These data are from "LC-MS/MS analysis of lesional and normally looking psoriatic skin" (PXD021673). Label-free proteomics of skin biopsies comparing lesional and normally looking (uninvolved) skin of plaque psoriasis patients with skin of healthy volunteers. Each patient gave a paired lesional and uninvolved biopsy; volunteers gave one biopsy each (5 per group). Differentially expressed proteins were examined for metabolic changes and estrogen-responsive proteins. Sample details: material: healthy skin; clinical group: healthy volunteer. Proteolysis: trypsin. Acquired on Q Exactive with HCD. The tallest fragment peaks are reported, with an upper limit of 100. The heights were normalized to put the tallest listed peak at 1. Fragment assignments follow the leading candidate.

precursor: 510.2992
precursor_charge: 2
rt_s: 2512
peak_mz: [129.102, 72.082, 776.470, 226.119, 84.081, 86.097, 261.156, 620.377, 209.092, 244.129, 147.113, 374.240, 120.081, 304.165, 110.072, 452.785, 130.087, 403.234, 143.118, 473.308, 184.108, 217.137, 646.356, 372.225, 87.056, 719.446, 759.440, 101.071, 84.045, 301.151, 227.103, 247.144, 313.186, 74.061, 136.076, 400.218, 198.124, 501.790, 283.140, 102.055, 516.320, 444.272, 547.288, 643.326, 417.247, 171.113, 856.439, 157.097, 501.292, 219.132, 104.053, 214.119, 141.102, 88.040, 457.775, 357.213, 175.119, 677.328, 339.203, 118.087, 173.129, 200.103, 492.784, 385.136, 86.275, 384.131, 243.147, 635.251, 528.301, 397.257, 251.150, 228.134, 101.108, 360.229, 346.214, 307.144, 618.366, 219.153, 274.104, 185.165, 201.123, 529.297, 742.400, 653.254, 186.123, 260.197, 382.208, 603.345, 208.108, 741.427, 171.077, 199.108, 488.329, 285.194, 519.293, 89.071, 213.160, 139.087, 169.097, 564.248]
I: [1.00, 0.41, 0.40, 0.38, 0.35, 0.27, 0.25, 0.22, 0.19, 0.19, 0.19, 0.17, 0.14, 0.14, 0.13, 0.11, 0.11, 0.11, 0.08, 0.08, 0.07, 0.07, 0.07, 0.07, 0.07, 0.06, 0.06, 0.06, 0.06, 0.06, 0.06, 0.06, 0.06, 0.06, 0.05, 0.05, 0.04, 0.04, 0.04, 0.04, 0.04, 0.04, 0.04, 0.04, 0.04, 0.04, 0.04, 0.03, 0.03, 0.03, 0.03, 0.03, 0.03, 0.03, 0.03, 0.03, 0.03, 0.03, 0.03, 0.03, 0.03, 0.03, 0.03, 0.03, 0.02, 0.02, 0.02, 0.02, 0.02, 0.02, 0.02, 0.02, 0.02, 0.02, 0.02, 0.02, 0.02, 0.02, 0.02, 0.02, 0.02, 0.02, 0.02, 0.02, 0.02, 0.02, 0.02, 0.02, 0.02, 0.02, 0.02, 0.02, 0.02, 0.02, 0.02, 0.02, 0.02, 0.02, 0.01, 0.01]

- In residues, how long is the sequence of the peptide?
  The peptide has 9 residues.

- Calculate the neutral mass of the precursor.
  1018.584 Da, which is the difference m/z − 1.00728 multiplied by 2.

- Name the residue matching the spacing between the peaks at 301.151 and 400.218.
  The distance between the peaks is 99.067, which fits the residue mass of valine (V), 99.068.

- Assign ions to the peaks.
  y_1 +K 147.113
y_2 +N 261.156
y_3 +L 374.240
y_4 +V 473.308
y_5 +F 620.377
y_6 +V 719.446
y_6++ 360.229
y_7 +G 776.470
y_8++ +K 452.785
b_2 +DK 244.129
b_3 +G 301.151
b_4 +V 400.218
b_5 +F 547.288
b_6 +V 646.356
b_7 +L 759.440
y_1-H2O 129.102
y_1-NH3 130.087
y_2-H2O 243.147
y_3-NH3 357.213
y_5-NH3 603.345
y_8-NH3++ 444.272
b_2-H2O 226.119
b_2-NH3 227.103
b_3-H2O 283.140
b_4-H2O 382.208
b_7-H2O 741.427
a_1 88.040
a_4 372.225
a_5 519.293
a_6 618.366
parent-H2O++ 501.292
parent-NH3++ 501.790
int(GV) 157.097
int(VL-CO) 185.165
int(KG) 186.123
int(VL) 213.160
int(LN) 228.134
int(VF) 247.144
int(KGV) 285.194
int(GVF) 304.165
int(VFV) 346.214
int(GVFV) 403.234
immonium V 72.082
immonium K-NH3 84.081
immonium L/I 86.097
immonium N 87.056
immonium K 101.108
immonium F 120.081

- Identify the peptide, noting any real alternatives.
  DKGVFVLNK
Conf.: firm, 99%

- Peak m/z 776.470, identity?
  The peak at m/z 776.470 belongs to y_7, i.e. the last 7 residues (GVFVLNK), charge 1+.

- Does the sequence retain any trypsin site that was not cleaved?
  1 missed: after K2.

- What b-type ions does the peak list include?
  b2, b3, b4, b5, b6 and b7.